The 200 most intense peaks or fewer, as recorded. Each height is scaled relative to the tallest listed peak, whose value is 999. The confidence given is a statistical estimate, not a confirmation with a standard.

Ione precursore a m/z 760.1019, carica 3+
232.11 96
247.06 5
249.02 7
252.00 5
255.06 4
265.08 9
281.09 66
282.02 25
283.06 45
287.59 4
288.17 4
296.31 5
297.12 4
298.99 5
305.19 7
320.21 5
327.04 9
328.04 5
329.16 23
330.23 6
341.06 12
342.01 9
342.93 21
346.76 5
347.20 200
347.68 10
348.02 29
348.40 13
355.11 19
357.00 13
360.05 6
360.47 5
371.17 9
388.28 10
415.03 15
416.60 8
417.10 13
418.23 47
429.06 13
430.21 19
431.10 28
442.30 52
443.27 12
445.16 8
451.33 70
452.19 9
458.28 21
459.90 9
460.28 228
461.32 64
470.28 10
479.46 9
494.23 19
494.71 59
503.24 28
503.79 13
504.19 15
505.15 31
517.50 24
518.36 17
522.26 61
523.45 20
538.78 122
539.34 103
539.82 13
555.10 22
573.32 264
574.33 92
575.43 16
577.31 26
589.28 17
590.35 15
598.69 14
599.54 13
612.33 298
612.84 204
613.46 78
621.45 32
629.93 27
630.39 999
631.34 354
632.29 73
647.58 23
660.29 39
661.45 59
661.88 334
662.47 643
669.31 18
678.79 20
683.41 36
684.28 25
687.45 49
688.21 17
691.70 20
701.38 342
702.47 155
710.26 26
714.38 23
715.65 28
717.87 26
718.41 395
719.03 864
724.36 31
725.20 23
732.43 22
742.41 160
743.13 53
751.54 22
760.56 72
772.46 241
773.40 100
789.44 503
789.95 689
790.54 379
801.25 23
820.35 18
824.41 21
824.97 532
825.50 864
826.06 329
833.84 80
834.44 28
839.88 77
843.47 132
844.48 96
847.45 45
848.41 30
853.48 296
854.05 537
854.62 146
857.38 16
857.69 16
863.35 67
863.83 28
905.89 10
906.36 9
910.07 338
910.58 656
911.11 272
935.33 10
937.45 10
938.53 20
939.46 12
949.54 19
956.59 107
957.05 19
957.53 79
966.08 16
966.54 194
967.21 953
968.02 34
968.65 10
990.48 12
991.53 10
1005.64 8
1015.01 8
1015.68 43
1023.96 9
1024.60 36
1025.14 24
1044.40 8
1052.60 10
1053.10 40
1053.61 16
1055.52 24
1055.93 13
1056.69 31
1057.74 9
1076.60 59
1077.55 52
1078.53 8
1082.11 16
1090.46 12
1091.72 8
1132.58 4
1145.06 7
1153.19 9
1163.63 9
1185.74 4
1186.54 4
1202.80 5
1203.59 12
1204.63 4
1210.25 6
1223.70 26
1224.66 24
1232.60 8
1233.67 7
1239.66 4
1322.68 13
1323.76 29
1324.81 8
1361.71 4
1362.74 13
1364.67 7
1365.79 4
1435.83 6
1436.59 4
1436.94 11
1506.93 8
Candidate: [TMTpro]-IVGLC[Carbamidomethyl]TGAFVLAAAGLLDGR (very high)
PTMs: a TMTpro tag on the N-terminus and carbamidomethylation on C5 | Formula: C96[13C]7H173N25[15N]2O28S | Calculated monoisotopic mass: 2277.2840 Da | Error: -0.0 ppm | Explained intensity: 40% | Stretches of unproven order: G3-L4, T6-A8, G19-R20
Peak identities:
y2 232.11
y3-H2O 329.16
y3 347.20
b1 418.23
y4-H2O 442.30
y4-H2O isotope 443.27
y4 460.28
y4 isotope 461.32
b2 517.50
b8++ 538.78
y5 573.32
y6-H2O or b9++ 612.33
y6 630.39
y6 isotope 631.34
b10++ 661.88
y7-H2O 683.41
b4 687.45
y7 701.38
y7 isotope 702.47
b11++ 718.41
y8 772.46
y8 isotope 773.40
b13++ 789.95
b14++ 824.97
y9 843.47
b5 847.45
b5 isotope 848.41
b16++ 910.07
y10 956.59
b17++ 966.54
b8 1076.60
b9 1223.70
b9 isotope 1224.66

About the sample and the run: The biological material was derived from Streptomyces formicae. The sample: material: whole-cell biomass; medium: SFM agar; time: 5 days growth. Enzyme: trypsin. MS2 spectra: CID, acquired on Orbitrap Eclipse. Expect fragment mass errors of up to 0.5 m/z.